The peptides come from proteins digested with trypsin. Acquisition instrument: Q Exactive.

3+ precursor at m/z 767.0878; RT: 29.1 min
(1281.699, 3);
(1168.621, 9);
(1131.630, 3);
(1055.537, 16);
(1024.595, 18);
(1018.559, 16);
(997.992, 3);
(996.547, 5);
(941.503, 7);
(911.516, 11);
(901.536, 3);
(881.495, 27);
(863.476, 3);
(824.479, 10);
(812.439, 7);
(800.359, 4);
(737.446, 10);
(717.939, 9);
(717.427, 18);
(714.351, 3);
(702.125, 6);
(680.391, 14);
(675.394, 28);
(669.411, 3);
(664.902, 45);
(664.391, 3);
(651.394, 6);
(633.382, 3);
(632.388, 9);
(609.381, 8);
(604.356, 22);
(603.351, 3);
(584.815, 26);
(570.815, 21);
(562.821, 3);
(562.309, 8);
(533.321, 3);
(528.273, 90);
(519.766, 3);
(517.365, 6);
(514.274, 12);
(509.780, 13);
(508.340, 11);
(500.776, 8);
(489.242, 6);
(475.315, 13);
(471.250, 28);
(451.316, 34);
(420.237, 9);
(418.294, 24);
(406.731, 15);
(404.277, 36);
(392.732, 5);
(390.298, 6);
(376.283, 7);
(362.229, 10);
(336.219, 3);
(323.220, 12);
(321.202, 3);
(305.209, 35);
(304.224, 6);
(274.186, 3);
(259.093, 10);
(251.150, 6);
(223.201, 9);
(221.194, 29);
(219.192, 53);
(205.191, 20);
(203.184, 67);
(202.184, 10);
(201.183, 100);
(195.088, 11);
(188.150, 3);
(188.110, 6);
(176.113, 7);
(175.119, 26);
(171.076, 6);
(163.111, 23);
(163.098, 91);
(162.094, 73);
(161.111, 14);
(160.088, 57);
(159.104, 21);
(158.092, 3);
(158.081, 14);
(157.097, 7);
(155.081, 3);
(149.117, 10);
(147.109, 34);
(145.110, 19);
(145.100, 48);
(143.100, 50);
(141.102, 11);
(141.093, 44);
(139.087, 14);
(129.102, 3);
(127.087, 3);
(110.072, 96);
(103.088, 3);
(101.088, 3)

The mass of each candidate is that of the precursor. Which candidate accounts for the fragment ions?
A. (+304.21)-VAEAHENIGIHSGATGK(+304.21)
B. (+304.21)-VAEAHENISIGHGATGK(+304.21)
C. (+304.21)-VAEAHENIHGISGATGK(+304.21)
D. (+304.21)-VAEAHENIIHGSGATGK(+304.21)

D, that is, (+304.21)-VAEAHENIIHGSGATGK(+304.21). b and y ions that find a matching peak: 17 for A, 16 for B, 17 for C and 21 for D.

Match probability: 99%
Ions assigned:
immonium H	110.072
b7^2	528.273
b1	404.277
whole tag	305.209
y1	451.316
b4	675.394
b6^2	471.250
y7	881.495
b8^2	584.815
b3	604.356
y8	1018.559
b7	1055.537
b5^2	406.731
b2	475.315
y8^2	509.780
y2	508.340
y5	737.446
y6	824.479
b8	1168.621
y3	609.381
y8-18^2	500.776
a1	376.283
b6	941.503
y9	1131.630
y7-18	863.476
b7-17^2	519.766
b9	1281.699